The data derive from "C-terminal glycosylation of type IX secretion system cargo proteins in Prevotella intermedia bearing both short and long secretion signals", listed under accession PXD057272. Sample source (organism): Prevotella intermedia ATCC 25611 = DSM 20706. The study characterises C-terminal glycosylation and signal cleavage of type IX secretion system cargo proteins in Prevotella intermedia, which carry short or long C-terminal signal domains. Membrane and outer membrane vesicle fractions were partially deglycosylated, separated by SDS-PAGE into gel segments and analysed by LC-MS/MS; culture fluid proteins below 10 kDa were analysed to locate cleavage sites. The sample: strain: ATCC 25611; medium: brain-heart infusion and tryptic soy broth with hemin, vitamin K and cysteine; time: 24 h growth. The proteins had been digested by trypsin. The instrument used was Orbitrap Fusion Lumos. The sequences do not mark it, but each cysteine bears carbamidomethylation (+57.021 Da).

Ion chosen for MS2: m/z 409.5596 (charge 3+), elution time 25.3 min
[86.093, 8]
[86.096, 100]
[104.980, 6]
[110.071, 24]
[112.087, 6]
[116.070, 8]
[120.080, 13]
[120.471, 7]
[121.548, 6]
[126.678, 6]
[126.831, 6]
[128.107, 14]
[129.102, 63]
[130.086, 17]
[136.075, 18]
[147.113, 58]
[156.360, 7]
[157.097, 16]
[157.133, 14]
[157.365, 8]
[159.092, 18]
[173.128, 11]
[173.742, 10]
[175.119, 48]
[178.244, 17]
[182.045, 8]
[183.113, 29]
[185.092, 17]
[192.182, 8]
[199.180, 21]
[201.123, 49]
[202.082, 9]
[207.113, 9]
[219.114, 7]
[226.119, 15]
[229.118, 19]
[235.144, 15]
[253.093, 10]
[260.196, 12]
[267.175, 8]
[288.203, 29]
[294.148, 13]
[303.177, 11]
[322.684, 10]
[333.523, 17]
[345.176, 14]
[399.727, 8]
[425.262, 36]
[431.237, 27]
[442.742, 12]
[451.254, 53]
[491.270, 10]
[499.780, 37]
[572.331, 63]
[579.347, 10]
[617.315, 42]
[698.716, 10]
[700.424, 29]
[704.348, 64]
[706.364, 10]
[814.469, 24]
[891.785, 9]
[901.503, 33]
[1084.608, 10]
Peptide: LDPSNKFHLR
How sure: 0.99
Modified residues: none
Monoisotopic mass: 1225.6568 Da
Specificity: one end was not made by the enzyme
Order not shown by the fragments: L1-D2
Peaks accounted for:
[86.093, 8] = n/a
[86.096, 100] = immonium L/I
[104.980, 6] = n/a
[110.071, 24] = immonium H
[112.087, 6] = immonium R-NH3
[116.070, 8] = n/a
[120.080, 13] = immonium F
[120.471, 7] = n/a
[121.548, 6] = n/a
[126.678, 6] = n/a
[126.831, 6] = n/a
[128.107, 14] = n/a
[129.102, 63] = n/a
[130.086, 17] = n/a
[136.075, 18] = n/a
[147.113, 58] = n/a
[156.360, 7] = n/a
[157.097, 16] = internal-PS-CO
[157.133, 14] = n/a
[157.365, 8] = n/a
[159.092, 18] = n/a
[173.128, 11] = n/a
[173.742, 10] = n/a
[175.119, 48] = y1+
[178.244, 17] = n/a
[182.045, 8] = n/a
[183.113, 29] = n/a
[185.092, 17] = internal-PS
[192.182, 8] = n/a
[199.180, 21] = n/a
[201.123, 49] = a2+
[202.082, 9] = internal-SN
[207.113, 9] = n/a
[219.114, 7] = n/a
[226.119, 15] = n/a
[229.118, 19] = b2+
[235.144, 15] = n/a
[253.093, 10] = n/a
[260.196, 12] = n/a
[267.175, 8] = n/a
[288.203, 29] = y2+
[294.148, 13] = n/a
[303.177, 11] = n/a
[322.684, 10] = n/a
[333.523, 17] = y8+++
[345.176, 14] = n/a
[399.727, 8] = n/a
[425.262, 36] = y3+
[431.237, 27] = n/a
[442.742, 12] = y7-NH3++
[451.254, 53] = y7++
[491.270, 10] = y8-NH3++
[499.780, 37] = y8++
[572.331, 63] = y4+
[579.347, 10] = n/a
[617.315, 42] = n/a
[698.716, 10] = n/a
[700.424, 29] = y5+
[704.348, 64] = n/a
[706.364, 10] = n/a
[814.469, 24] = y6+
[891.785, 9] = n/a
[901.503, 33] = y7+
[1084.608, 10] = n/a